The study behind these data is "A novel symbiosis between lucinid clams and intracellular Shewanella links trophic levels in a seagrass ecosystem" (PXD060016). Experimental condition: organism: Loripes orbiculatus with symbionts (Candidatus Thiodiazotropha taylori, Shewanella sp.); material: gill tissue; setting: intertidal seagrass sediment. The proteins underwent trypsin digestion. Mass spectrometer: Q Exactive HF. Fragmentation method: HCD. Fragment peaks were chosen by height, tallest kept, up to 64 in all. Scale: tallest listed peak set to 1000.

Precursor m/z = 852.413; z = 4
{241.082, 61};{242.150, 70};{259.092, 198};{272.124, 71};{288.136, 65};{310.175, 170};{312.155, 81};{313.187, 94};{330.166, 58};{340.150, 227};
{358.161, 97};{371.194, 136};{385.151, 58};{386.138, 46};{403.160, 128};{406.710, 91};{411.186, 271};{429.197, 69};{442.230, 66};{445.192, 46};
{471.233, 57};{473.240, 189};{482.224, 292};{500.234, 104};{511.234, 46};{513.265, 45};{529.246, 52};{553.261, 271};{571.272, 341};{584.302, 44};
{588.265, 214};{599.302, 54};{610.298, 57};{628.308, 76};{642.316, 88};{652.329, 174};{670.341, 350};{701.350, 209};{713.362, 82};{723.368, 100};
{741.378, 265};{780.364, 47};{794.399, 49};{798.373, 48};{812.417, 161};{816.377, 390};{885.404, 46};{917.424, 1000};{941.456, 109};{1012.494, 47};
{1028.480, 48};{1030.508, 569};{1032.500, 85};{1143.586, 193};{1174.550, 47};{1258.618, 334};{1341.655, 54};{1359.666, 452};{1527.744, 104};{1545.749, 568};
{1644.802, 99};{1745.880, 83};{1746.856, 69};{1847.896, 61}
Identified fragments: 310.18 = y2 +YK, 473.24 = y3 +Y, 588.27 = y4 +D, 701.35 = y5 +L, 816.38 = y6 +D, 917.42 = y7 +T, 1030.51 = y8 +L, 1143.59 = y9 +L, 1258.62 = y10 +D, 1359.67 = y11 +T, 1545.75 = y12 +W, 1644.80 = y13 +V, 259.09 = b2 +EE, 358.16 = b3 +V, 429.20 = b4 +A, 500.23 = b5 +A, 571.27 = b6 +A, 670.34 = b7 +V, 741.38 = b8 +A, 812.42 = b9 +A, 941.46 = b10 +E, 1028.48 = b11 +S, 798.37 = y6-H2O, 1012.49 = y8-H2O, 1341.66 = y11-H2O, 1527.74 = y12-H2O, 241.08 = b2-H2O, 340.15 = b3-H2O, 411.19 = b4-H2O, 482.22 = b5-H2O, 553.26 = b6-H2O, 652.33 = b7-H2O, 723.37 = b8-H2O, 794.40 = b9-H2O, 330.17 = a3, 242.15 = int(VAA), 272.12 = int(AAE), 288.14 = int(TW), 313.19 = int(VAAA), 371.19 = int(EVAA), 385.15 = int(WTD-H2O), 403.16 = int(WTD), 445.19 = int(TDLD)
Peptide call: EEVAAAVAAESSTGTWTTVWTDLLTDLDYYK, confident
Formula: C153H228N34O54
Monoisotopic mass: 3405.6140 Da
Matched intensity: 87%
Measured neutral mass: 3405.623 Da
Order taken from the database: S12-T18, Y30-K31